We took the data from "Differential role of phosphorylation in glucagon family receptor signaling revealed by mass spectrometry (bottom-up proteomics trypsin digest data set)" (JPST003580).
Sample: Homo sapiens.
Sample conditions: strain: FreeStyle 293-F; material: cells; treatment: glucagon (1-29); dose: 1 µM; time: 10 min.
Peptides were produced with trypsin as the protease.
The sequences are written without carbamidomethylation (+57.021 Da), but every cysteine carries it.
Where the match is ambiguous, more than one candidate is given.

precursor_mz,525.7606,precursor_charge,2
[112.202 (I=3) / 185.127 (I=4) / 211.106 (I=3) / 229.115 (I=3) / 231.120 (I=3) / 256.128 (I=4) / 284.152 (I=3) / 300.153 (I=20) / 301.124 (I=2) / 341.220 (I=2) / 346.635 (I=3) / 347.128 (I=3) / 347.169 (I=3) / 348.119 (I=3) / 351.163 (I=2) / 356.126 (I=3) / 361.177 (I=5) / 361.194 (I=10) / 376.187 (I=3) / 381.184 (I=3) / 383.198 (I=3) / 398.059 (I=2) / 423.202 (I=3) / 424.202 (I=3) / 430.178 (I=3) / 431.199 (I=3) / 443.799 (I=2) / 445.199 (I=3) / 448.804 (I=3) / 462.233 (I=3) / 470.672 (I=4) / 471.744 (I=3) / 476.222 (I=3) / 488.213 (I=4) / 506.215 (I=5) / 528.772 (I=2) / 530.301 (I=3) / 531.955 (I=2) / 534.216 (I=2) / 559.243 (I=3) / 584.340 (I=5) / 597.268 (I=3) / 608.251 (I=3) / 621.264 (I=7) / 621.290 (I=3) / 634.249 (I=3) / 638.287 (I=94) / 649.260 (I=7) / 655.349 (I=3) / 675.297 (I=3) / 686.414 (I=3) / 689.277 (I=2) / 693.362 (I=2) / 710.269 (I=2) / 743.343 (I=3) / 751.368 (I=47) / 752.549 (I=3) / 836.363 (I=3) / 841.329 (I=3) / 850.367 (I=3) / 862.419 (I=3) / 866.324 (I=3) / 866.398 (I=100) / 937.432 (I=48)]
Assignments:
y3 +EGR	361.18
y5 +NY	638.29
y6 +I	751.37
y6++	376.19
y7 +D	866.40
y8 +A	937.43
b2 +LA	185.13
b3 +D	300.15
y5-NH3	621.26
internal DI	229.12
Best candidate: LADINYEGR [firm]
Modifications: none | Calculated monoisotopic mass: 1049.5142 Da | Explained intensity: 66% | Bond coverage: 5 of 8 | Source protein: Nuclear pore complex protein Nup98-Nup96 (NUP98, P52948) | Location: 843-851 | Species: Homo sapiens | Order not shown by the fragments: N5-Y6, E7-R9